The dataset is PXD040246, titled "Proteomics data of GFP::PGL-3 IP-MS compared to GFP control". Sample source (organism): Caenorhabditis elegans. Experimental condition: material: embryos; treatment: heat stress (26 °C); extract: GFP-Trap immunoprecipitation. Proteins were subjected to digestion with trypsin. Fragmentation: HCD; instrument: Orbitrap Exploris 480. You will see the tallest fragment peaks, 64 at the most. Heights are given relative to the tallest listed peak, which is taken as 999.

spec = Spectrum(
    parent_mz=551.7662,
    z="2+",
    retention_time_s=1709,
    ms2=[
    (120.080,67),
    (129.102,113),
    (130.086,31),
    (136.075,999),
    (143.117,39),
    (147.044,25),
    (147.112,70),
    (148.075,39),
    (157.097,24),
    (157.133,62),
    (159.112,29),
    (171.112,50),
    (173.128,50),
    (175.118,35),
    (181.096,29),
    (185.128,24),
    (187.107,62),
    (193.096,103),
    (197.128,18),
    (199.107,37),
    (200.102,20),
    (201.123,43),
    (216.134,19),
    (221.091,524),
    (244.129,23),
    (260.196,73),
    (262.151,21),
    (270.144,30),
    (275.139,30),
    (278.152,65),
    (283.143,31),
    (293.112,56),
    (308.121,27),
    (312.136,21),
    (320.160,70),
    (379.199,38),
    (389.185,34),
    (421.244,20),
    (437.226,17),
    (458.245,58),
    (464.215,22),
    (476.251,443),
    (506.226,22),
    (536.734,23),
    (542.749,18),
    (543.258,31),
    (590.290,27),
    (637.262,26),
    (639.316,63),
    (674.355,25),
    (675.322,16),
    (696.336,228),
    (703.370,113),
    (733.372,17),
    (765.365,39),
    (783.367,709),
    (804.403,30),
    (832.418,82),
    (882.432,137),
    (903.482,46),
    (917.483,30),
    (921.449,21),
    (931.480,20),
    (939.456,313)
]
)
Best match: YGVSGYPTMK [very strong, 99%]
Modifications: none
Molecular formula: C50H75N11O15S
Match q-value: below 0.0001
Precursor neutral mass: 1101.518 Da
Assigned peaks: [(129.102, "y1-H2O+"), (130.086, "y1-NH3+"), (136.075, "imm Y"), (147.112, "y1+"), (157.097, "int. GV"), (159.112, "int. VS-CO"), (171.112, "int. PT-CO"), (181.096, "int. PT-H2O"), (187.107, "int. VS"), (193.096, "a2+"), (199.107, "int. PT"), (221.091, "b2+"), (244.129, "int. GVS"), (278.152, "y2+"), (308.121, "int. SGY"), (320.160, "b3+"), (379.199, "y3+"), (458.245, "y4-H2O+"), (464.215, "b5+"), (476.251, "y4+"), (639.316, "y5+"), (696.336, "y6+"), (783.367, "y7+"), (882.432, "y8+"), (921.449, "y9-H2O+"), (939.456, "y9+")]